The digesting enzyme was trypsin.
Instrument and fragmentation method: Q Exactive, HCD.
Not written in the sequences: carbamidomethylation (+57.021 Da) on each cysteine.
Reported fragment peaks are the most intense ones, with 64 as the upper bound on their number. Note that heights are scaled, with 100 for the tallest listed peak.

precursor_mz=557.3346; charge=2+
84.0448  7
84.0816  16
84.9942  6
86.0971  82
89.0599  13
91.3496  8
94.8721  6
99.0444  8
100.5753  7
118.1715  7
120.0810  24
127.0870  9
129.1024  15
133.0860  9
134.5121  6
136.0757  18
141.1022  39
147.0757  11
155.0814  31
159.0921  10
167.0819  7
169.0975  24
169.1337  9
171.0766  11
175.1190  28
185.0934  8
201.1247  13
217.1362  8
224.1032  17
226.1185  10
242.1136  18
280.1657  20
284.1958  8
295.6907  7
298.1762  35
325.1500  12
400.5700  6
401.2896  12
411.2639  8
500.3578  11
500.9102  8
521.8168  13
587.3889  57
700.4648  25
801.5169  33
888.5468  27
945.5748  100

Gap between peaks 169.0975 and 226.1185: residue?
A residue mass of 57.0215, that of glycine (G), matches the observed gap of 57.0210.

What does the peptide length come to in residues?
The peptide is 11 residues long.

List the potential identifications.
APGSTISVLLR 99%

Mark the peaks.
86.0971 = imm(L/I), 127.0870 = int PG-CO, 141.1022 = a2, 155.0814 = int PG, 169.0975 = b2, 175.1190 = y1, 201.1247 = int IS, 224.1032 = int PGS-H2O, 226.1185 = b3, 242.1136 = int PGS, 401.2896 = y3, 500.3578 = y4, 521.8168 = y10^2, 587.3889 = y5, 700.4648 = y6, 801.5169 = y7, 888.5468 = y8, 945.5748 = y9

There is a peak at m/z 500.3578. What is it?
Ion: y4. m/z: 500.3578. Corresponds to the last 4 residues (VLLR), charge 1+.

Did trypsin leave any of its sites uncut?
No, none.

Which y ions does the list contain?
y1, y3, y4, y5, y6, y7, y8, y9 and y10.

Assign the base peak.
The peak at m/z 945.5748 belongs to y9, i.e. the last 9 residues (GSTISVLLR), charge 1+.